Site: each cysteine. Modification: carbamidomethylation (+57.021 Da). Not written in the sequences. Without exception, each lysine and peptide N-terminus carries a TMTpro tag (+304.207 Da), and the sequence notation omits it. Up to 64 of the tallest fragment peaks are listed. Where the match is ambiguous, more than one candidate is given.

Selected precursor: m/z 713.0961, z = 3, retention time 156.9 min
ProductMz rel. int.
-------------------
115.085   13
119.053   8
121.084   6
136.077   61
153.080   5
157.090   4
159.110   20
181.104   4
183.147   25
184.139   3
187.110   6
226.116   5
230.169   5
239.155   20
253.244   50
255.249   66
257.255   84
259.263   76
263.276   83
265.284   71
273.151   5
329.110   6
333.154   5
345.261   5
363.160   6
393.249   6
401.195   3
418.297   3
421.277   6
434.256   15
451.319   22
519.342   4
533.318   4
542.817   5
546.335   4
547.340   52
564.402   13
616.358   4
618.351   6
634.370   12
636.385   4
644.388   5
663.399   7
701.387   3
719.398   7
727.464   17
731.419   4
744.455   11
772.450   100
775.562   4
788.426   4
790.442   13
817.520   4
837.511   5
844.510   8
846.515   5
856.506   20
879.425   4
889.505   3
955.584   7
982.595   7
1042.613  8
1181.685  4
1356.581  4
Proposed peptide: ELPQPLLSVEYLK
How sure: 0.99
Molecular formula: C88[13C]14H167N17[15N]4O27 | Theoretical neutral mass: 2136.2691 Da | Precursor error: -1.2 ppm | Explained intensity: 32% | Cleavages seen: 11 of 12 | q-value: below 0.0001
Peak assignments: [(772.450, "b4"), (136.077, "imm Y"), (547.340, "b2"), (451.319, "y1"), (856.506, "y4"), (727.464, "y3"), (434.256, "b1"), (564.402, "y2"), (744.455, "a4"), (1042.613, "y6"), (982.595, "b6"), (955.584, "y5"), (644.388, "b3"), (519.342, "a2")]

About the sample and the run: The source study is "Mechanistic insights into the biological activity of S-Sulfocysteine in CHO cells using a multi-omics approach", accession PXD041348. This one is from Cricetulus griseus. Recorded for this sample: run type: fraction series; strain: CHO-K1 GS; material: cells; extract: tryptic peptides, high pH reversed-phase fraction; fraction: fraction 3. Digestion was done with trypsin. Analysis was carried out on timsTOF Pro.